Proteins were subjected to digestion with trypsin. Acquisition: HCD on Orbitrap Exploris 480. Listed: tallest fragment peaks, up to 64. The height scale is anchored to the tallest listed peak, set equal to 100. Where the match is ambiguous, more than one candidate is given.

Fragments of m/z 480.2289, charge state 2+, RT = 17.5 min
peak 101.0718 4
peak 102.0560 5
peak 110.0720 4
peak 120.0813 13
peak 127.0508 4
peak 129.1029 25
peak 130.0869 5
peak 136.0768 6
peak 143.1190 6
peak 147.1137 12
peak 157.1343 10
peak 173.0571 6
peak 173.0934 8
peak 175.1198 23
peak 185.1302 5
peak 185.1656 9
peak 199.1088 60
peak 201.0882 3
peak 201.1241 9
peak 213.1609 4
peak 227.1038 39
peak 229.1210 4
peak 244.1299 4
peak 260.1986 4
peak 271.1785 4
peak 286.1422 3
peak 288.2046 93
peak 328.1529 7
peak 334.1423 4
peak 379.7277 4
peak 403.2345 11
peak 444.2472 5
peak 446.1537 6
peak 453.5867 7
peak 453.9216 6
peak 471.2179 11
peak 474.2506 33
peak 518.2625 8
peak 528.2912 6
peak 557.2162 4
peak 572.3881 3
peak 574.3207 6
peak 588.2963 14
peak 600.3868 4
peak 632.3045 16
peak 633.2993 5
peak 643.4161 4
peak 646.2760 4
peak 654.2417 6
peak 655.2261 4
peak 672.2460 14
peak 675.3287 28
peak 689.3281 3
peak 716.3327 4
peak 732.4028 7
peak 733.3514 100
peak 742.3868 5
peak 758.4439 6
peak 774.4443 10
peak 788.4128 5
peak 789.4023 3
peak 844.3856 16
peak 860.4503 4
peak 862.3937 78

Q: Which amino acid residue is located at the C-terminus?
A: R, arginine.

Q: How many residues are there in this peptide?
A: The peptide is 8 residues long.

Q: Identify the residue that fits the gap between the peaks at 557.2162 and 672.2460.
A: The gap comes to 115.0298. The residue that fits is aspartate (D), residue mass 115.0269.

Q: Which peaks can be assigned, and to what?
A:
ion	m/z
y1	175.1198
y2	288.2046
y3	403.2345
y4	518.2625
y5	632.3045
y6	733.3514
y7	862.3937
b2	227.1038
b3	328.1529
b5	557.2162
b6	672.2460
y2-NH3	271.1785
y6-NH3	716.3327
y7-H2O	844.3856
b6-H2O	654.2417
b6-NH3	655.2261
a2	199.1088
precursor-H2O 2+	471.2179
internal-DI-CO	201.1241
internal-DI	229.1210
internal-TNDD	446.1537
immonium E	102.0560

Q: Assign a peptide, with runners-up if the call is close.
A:
1. PETNDDIR (almost certain)

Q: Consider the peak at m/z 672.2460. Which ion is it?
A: The identity of the m/z 672.2460 peak is b6: the first 6 residues (PETNDD), charge 1+.

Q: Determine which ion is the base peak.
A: At m/z 733.3514 the ion is y6, which denotes the last 6 residues (TNDDIR), charge 1+.

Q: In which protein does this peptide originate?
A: Hydroxylamine reductase (hcp, A0A4P6I3Q1, Solidesulfovibrio carbinolicus), residues 132 to 139.

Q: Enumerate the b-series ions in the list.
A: b2, b3, b5 and b6.